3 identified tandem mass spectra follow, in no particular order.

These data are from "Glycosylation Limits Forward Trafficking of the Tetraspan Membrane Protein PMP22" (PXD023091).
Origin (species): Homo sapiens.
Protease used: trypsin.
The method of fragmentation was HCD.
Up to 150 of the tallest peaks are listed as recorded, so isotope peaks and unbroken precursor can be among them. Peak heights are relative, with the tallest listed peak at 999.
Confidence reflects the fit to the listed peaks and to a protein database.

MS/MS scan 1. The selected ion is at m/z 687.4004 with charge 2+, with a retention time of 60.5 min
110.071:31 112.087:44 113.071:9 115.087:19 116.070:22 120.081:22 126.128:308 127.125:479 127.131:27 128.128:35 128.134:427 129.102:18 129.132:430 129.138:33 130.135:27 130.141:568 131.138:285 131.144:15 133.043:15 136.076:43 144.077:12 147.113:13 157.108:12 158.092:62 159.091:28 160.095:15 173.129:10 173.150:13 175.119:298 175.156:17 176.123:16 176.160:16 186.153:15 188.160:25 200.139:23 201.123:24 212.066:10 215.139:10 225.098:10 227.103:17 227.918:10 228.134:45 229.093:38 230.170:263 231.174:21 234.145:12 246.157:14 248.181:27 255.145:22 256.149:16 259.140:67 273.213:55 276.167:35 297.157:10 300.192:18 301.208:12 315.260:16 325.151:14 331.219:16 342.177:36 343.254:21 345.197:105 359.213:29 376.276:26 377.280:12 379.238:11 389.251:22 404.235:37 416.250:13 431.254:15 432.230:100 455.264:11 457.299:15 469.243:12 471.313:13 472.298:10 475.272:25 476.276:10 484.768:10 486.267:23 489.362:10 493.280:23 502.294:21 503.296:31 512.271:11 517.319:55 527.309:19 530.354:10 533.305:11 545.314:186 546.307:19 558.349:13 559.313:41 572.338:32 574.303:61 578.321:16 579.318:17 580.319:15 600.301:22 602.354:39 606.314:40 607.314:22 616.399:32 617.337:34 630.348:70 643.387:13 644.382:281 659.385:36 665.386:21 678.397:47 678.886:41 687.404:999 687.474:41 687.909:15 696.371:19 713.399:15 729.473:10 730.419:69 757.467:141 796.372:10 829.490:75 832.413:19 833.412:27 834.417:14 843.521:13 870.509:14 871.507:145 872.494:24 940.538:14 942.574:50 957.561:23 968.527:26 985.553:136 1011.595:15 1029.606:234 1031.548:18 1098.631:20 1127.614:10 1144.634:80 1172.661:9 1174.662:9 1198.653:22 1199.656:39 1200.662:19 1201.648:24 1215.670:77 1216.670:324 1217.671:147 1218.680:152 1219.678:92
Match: [TMT6plex]-DSLVLNNITR (prob. 99%)
Elemental formula: C56[13C]4H105N16[15N]O19; Error: -1.1 ppm; Cleavages seen: 9 of 9; Source protein: Ribosomal RNA processing protein 1 homolog A (RRP1, P56182); Protein positions: 206-215; Precursor neutral mass: 1372.786 Da; Residues the ladder does not order: none
Annotated peaks: 112.087 = Imm-R-NH3, 126.128 = tag reporter, 127.125 = tag reporter, 127.131 = tag reporter, 128.128 = tag reporter, 128.134 = tag reporter, 129.132 = tag reporter, 129.138 = tag reporter, 130.135 = tag reporter, 130.141 = tag reporter, 131.138 = tag reporter, 131.144 = tag reporter, 157.108 = y1-H2O, 158.092 = y1-NH3, 173.129 = SL-CO internal, 175.119 = y1, 176.123 = y1 M+1, 200.139 = LN-CO internal, 201.123 = SL internal, 215.139 = IT internal, 228.134 = LN internal, 229.093 = NN internal, 230.170 = tag ion, 231.174 = tag ion M+1, 259.140 = y2-NH3, 276.167 = y2, 300.192 = SLV internal, 342.177 = LNN internal, 345.197 = b1, 389.251 = y3, 404.235 = a2, 432.230 = b2, 455.264 = LNNI internal, 486.267 = y4-NH3, 503.296 = y4, 517.319 = a3, 545.314 = b3, 617.337 = y5, 644.382 = b4, 678.397 = precursor-H2O²⁺, 678.886 = precursor-NH3²⁺, 687.404 = precursor²⁺, 687.909 = precursor²⁺ M+1, 713.399 = y6-NH3, 729.473 = a5, 730.419 = y6, 757.467 = b5, 829.490 = y7, 871.507 = b6, 942.574 = y8, 957.561 = a7, 968.527 = b7-NH3, 985.553 = b7, 1011.595 = y9-H2O, 1029.606 = y9, 1098.631 = b8

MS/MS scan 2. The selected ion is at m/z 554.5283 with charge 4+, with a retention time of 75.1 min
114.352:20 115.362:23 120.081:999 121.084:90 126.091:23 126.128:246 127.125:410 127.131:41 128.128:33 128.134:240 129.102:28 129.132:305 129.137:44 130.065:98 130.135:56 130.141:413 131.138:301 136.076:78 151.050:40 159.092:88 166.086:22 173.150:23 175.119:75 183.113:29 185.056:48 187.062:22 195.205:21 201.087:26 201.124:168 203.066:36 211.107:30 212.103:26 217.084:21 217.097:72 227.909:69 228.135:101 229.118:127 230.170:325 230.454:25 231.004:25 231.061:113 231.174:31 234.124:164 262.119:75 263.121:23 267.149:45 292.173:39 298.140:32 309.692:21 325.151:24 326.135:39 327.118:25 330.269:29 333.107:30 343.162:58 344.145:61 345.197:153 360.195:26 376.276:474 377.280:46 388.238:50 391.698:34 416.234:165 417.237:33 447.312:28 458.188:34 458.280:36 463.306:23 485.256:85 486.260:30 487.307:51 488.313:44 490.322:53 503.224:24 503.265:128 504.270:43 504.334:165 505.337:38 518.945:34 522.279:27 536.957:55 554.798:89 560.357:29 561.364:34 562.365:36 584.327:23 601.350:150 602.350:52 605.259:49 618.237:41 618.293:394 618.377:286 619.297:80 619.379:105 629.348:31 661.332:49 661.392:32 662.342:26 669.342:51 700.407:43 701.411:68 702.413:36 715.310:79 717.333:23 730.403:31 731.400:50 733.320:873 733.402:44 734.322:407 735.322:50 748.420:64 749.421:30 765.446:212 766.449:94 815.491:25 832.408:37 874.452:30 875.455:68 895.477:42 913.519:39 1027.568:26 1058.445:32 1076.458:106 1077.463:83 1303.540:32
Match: [TMT6plex]-DASDDLDDLNFFNQK[TMT6plex] (prob. 99%)
Elemental formula: C91[13C]8H149N21[15N]2O34; Error: -0.2 ppm; Cleavages seen: 10 of 14; Source protein: Eukaryotic translation initiation factor 2 subunit 2 (EIF2S2, P20042); Protein positions: 65-79; Precursor neutral mass: 2214.084 Da; Residues the ladder does not order: L6-D8, L9-F11
Annotated peaks: 120.081 = Imm-F, 121.084 = Imm-F M+1, 126.128 = tag reporter, 127.125 = tag reporter, 127.131 = tag reporter, 128.128 = tag reporter, 128.134 = tag reporter, 129.132 = tag reporter, 129.137 = tag reporter, 130.135 = tag reporter, 130.141 = tag reporter, 131.138 = tag reporter, 185.056 = SD-H2O internal, 201.124 = DL-CO internal, 203.066 = SD internal, 228.135 = LN internal, 229.118 = DL internal, 230.170 = tag ion, 231.061 = DD internal, 234.124 = NF-CO internal, 262.119 = NF internal, 263.121 = NF internal M+1, 309.692 = y3²⁺, 343.162 = DLN internal, 344.145 = DDL internal, 345.197 = b1, 376.276 = y1, 377.280 = y1 M+1, 388.238 = a2, 416.234 = b2, 417.237 = b2 M+1, 458.188 = DDLN internal, 485.256 = b3-H2O, 486.260 = b3-H2O M+1, 487.307 = y2-NH3, 503.265 = b3, 504.270 = b3 M+1, 504.334 = y2, 505.337 = y2 M+1, 601.350 = y3-NH3, 602.350 = y3-NH3 M+1, 618.293 = b4, 618.377 = y3, 619.297 = b4 M+1, 619.379 = y3 M+1, 715.310 = b5-H2O, 733.320 = b5, 734.322 = b5 M+1, 735.322 = b5 M+2, 748.420 = y4-NH3, 749.421 = y4-NH3 M+1, 765.446 = y4, 766.449 = y4 M+1, 1058.445 = b8-H2O, 1076.458 = b8, 1077.463 = b8 M+1

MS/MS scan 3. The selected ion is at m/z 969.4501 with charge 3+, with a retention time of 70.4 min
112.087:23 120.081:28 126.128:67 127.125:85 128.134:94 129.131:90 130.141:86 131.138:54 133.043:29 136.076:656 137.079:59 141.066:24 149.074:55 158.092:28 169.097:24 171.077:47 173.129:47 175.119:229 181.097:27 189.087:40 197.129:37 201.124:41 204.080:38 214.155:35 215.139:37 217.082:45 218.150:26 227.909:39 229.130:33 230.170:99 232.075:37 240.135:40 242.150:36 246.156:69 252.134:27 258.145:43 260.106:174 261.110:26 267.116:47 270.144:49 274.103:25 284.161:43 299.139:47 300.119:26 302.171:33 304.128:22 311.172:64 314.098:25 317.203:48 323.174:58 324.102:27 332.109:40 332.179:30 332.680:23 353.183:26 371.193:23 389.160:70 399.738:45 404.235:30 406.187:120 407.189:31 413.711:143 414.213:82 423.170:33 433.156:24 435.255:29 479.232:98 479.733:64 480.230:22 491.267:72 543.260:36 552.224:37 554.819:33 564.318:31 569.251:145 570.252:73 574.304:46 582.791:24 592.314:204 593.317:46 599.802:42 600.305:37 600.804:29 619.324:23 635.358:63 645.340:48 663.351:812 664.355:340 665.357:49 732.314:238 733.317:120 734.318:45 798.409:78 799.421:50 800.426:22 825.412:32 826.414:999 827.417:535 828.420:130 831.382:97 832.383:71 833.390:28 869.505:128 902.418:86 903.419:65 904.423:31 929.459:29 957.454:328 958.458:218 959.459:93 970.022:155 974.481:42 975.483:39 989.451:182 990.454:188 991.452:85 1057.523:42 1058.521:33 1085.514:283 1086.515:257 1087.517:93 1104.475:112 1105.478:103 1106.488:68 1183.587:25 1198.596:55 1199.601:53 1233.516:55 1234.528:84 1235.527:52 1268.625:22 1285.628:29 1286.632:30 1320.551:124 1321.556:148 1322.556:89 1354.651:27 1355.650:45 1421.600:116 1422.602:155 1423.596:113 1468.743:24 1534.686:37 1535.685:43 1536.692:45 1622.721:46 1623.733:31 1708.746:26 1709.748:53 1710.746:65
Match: [TMT6plex]-SSSTAYMQLSSLTSEDSAVYYC[Carbamidomethyl]AR (prob. 99%)
Elemental formula: C120[13C]4H193N30[15N]O45S2; Error: -1.0 ppm; Cleavages seen: 23 of 23; Precursor neutral mass: 2905.328 Da; Residues the ladder does not order: none
Annotated peaks: 112.087 = Imm-R-NH3, 126.128 = tag reporter, 127.125 = tag reporter, 128.134 = tag reporter, 129.131 = tag reporter, 130.141 = tag reporter, 131.138 = tag reporter, 133.043 = Imm-C(cam), 136.076 = Imm-Y, 137.079 = Imm-Y M+1, 158.092 = y1-NH3, 171.077 = ST-H2O internal, 173.129 = LS-CO internal, 175.119 = y1, 189.087 = ST internal, 197.129 = LT-H2O internal, 201.124 = LS internal, 204.080 = C[Carbamidomethyl]A-CO internal, 214.155 = QL-CO internal, 215.139 = LT internal, 217.082 = SE internal, 229.130 = y2-NH3, 230.170 = tag ion, 232.075 = C[Carbamidomethyl]A internal, 240.135 = SAV-H2O internal, 242.150 = QL internal, 246.156 = y2, 258.145 = SAV internal, 260.106 = MQ internal, 261.110 = MQ internal M+1, 274.103 = DSA internal, 284.161 = SLT-H2O internal, 302.171 = SLT internal, 314.098 = SED-H2O internal, 317.203 = b1, 324.102 = YC[Carbamidomethyl] internal, 332.109 = SED internal, 389.160 = y3-NH3, 404.235 = b2, 406.187 = y3, 407.189 = y3 M+1, 423.170 = YMQ internal, 433.156 = TSED internal, 491.267 = b3, 552.224 = y4-NH3, 564.318 = a4, 569.251 = y4, 570.252 = y4 M+1, 574.304 = b4-H2O, 592.314 = b4, 593.317 = b4 M+1, 635.358 = a5, 645.340 = b5-H2O, 663.351 = b5, 664.355 = b5 M+1, 665.357 = b5 M+2, 732.314 = y5, 733.317 = y5 M+1, 734.318 = y5 M+2, 826.414 = b6, 827.417 = b6 M+1, 828.420 = b6 M+2, 831.382 = y6, 832.383 = y6 M+1, 833.390 = y6 M+2, 902.418 = y7, 903.419 = y7 M+1, 904.423 = y7 M+2, 929.459 = a7, 957.454 = b7, 958.458 = b7 M+1, 959.459 = b7 M+2, 989.451 = y8, 990.454 = y8 M+1, 991.452 = y8 M+2, 1057.523 = a8, 1058.521 = a8 M+1, 1085.514 = b8, 1086.515 = b8 M+1, 1087.517 = b8 M+2, 1104.475 = y9, 1105.478 = y9 M+1, 1106.488 = y9 M+2, 1198.596 = b9, 1199.601 = b9 M+1, 1233.516 = y10, 1285.628 = b10, 1286.632 = b10 M+1, 1320.551 = y11, 1321.556 = y11 M+1, 1322.556 = y11 M+2, 1354.651 = b11-H2O, 1421.600 = y12, 1422.602 = y12 M+1, 1423.596 = y12 M+2, 1534.686 = y13, 1535.685 = y13 M+1, 1536.692 = y13 M+2, 1708.746 = y15